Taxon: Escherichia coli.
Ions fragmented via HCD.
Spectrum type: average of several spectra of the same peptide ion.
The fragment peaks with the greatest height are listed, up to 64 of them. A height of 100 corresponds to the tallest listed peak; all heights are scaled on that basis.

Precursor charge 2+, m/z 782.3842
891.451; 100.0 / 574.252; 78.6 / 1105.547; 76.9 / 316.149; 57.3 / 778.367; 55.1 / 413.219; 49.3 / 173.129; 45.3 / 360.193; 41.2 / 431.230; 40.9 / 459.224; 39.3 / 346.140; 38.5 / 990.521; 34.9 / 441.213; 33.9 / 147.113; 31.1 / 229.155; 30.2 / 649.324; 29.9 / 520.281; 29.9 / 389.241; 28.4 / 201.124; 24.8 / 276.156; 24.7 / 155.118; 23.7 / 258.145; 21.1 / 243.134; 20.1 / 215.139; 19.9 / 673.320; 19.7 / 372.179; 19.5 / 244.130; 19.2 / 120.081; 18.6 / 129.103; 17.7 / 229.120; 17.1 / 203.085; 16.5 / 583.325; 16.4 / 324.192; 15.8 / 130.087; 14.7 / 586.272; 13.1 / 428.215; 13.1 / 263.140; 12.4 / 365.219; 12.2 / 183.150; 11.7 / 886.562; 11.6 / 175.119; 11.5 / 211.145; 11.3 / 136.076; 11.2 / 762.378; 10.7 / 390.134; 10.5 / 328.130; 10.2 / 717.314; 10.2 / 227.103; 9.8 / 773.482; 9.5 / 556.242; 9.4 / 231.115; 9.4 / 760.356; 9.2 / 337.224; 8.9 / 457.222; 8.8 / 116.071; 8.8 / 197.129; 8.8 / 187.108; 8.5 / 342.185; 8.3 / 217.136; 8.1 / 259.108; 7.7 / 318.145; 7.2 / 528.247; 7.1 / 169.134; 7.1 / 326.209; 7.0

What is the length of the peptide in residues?
The peptide has 13 residues.

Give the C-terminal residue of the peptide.
Lysine, K.

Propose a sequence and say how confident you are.
E[Glu->pyro-Glu]FSIDVLEEMLEK (confidence 99%)

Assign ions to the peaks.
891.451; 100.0 [y7] / 574.252; 78.6 [b5] / 1105.547; 76.9 [y9] / 316.149; 57.3 [internal SID] / 778.367; 55.1 [y6] / 413.219; 49.3 [?] / 173.129; 45.3 [internal SI-CO] / 360.193; 41.2 [?] / 431.230; 40.9 [a4] / 459.224; 39.3 [b4] / 346.140; 38.5 [b3] / 990.521; 34.9 [y8] / 441.213; 33.9 [b4-H2O] / 147.113; 31.1 [y1] / 229.155; 30.2 [?] / 649.324; 29.9 [y5] / 520.281; 29.9 [y4] / 389.241; 28.4 [y3] / 201.124; 24.8 [internal SI] / 276.156; 24.7 [y2] / 155.118; 23.7 [?] / 258.145; 21.1 [y2-H2O] / 243.134; 20.1 [internal LE] / 215.139; 19.9 [internal LE-CO] / 673.320; 19.7 [b6] / 372.179; 19.5 [internal LEE] / 244.130; 19.2 [?] / 120.081; 18.6 [imm F] / 129.103; 17.7 [y1-H2O] / 229.120; 17.1 [internal ID] / 203.085; 16.5 [?] / 583.325; 16.4 [?] / 324.192; 15.8 [?] / 130.087; 14.7 [y1-NH3] / 586.272; 13.1 [?] / 428.215; 13.1 [?] / 263.140; 12.4 [?] / 365.219; 12.2 [?] / 183.150; 11.7 [?] / 886.562; 11.6 [?] / 175.119; 11.5 [?] / 211.145; 11.3 [?] / 136.076; 11.2 [?] / 762.378; 10.7 [?] / 390.134; 10.5 [internal EEM] / 328.130; 10.2 [b3-H2O] / 717.314; 10.2 [?] / 227.103; 9.8 [?] / 773.482; 9.5 [?] / 556.242; 9.4 [b5-H2O] / 231.115; 9.4 [a2] / 760.356; 9.2 [y6-H2O] / 337.224; 8.9 [?] / 457.222; 8.8 [?] / 116.071; 8.8 [?] / 197.129; 8.8 [?] / 187.108; 8.5 [?] / 342.185; 8.3 [?] / 217.136; 8.1 [?] / 259.108; 7.7 [b2] / 318.145; 7.2 [a3] / 528.247; 7.1 [?] / 169.134; 7.1 [?] / 326.209; 7.0 [?]

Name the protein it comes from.
DNA-binding protein StpA (stpA, P0ACG1), residues 20 to 32.

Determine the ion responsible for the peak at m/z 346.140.
That's b3 at m/z 346.140, in other words the first 3 residues (EFS), charge 1+.

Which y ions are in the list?
y1, y2, y3, y4, y5, y6, y7, y8 and y9.